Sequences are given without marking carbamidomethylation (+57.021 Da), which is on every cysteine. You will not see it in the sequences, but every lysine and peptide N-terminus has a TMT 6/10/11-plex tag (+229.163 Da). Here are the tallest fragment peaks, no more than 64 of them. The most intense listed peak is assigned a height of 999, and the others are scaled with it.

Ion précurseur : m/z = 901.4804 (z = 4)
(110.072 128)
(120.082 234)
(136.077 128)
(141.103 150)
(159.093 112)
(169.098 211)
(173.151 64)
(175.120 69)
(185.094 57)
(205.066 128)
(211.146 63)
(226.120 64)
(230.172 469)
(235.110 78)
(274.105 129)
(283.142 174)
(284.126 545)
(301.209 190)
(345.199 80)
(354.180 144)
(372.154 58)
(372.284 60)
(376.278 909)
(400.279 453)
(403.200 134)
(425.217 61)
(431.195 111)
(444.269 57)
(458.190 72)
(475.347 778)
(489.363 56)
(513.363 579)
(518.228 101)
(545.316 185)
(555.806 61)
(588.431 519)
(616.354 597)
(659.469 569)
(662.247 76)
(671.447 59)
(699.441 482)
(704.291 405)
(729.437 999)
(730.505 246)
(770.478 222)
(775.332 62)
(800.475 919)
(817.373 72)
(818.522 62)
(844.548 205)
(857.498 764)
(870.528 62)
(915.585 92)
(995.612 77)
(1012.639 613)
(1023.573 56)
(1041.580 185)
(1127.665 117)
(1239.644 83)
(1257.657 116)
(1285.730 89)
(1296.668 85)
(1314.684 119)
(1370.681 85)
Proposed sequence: DVTAIAGPSSEGM[Oxidation]LVTLPADFSADPANAALVK
How sure: 99%
Formula: C153[13C]8H262N36[15N]2O52S | Precursor error: -0.8 ppm | Explained intensity: 75% | Cleavages seen: 20 of 31 | Protein match: ABC-type transporter, periplasmic component: HAAT family (livK1, Q0K8G3) | Location: 257-288 | Taxon: Cupriavidus necator | Neutral mass: 3601.892 Da | Stretches of unproven order: P8-S9, S10-E11, M13-F21, S22-A23
Fragment ions:
ion	m/z
imm. F	120.08
int PA-CO	141.10
int PA	169.10
int PS	185.09
int GM[Oxidation]	205.07
int LP	211.15
int AGP	226.12
whole tag	230.17
int FS	235.11
int SEG	274.11
int PAN	283.14
int PAD	284.13
b1+	345.20
int PANA	354.18
y1+	376.28
int PANAA	425.22
int PADF	431.20
b2+	444.27
int PSSEG	458.19
y2+	475.35
int PADFS	518.23
b3+	545.32
y3+	588.43
b4+	616.35
y4+	659.47
b5+	729.44
y5+	730.51
b6+	800.48
y6+	844.55
b7+	857.50
y7+	915.59
y8-NH3+	995.61
y8+	1012.64
b9-H2O+	1023.57
b9+	1041.58
y9+	1127.67
b11-H2O+	1239.64
b11+	1257.66
y11+	1285.73
b12-H2O+	1296.67
b12+	1314.68

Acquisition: Source species: Cupriavidus necator H16. Experimental condition: strain: H16; material: cells. Digestion of the proteins employed trypsin. The mass spectrometer used for acquisition was Q Exactive. These are deconvoluted peaks, so an ion of higher charge, the precursor included, can appear at its 1+ m/z.